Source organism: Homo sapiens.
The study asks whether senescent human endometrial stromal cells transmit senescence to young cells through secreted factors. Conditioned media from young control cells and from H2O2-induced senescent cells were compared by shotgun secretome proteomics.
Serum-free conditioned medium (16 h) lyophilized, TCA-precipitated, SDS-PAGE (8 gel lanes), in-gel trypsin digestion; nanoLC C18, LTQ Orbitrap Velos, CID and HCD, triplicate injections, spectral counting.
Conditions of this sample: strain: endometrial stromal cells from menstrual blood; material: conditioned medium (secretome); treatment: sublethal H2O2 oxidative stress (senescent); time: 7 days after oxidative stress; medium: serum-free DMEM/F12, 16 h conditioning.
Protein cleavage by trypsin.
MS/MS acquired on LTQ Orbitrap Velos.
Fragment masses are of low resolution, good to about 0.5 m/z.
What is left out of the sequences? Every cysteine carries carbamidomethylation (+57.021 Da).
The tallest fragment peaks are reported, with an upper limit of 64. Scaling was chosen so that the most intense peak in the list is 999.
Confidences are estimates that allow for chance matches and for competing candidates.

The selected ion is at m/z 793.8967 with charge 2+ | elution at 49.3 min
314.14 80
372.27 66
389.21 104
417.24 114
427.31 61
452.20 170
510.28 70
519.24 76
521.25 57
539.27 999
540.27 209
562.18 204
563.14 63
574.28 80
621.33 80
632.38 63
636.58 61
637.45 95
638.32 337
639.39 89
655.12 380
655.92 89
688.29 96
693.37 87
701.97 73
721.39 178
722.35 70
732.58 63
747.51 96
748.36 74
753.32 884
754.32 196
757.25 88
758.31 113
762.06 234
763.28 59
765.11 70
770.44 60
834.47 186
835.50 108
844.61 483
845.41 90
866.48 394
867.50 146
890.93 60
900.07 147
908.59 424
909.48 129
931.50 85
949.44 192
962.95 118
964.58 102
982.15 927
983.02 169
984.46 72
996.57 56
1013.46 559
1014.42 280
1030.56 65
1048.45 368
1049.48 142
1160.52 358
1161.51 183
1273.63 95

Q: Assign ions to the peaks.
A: b3 (314.14) | b4 (427.31) | y3 (452.20) | y4-H2O (521.25) | y4 (539.27) | y4 isotope (540.27) | b5 (574.28) | y5-NH3 (621.33) | y10++ (637.45) | y5 (638.32) | y5 isotope (639.39) | y11++ (701.97) | b6 (721.39) | b6 isotope (722.35) | y6 (753.32) | y6 isotope (754.32) | b7 (834.47) | b7 isotope (835.50) | y7 (866.48) | y7 isotope (867.50) | b8-H2O (931.50) | b8 (949.44) | y8-NH3 (996.57) | y8 (1013.46) | y8 isotope (1014.42) | b9-H2O (1030.56) | b9 (1048.45) | b9 isotope (1049.48) | y9 (1160.52) | y9 isotope (1161.51) | y10 (1273.63)

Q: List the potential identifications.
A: LAELM[+15.9949]FLDVSYNR (confidence 99%)

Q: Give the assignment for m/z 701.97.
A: The ion observed at m/z 701.97 is y11++. It represents the last 11 residues (ELMFLDVSYNR), charge 2+.

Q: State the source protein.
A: Amphoterin-induced protein 2 (AMIGO2, Q86SJ2), residues 191 to 203.

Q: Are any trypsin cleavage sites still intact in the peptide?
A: Count: 0.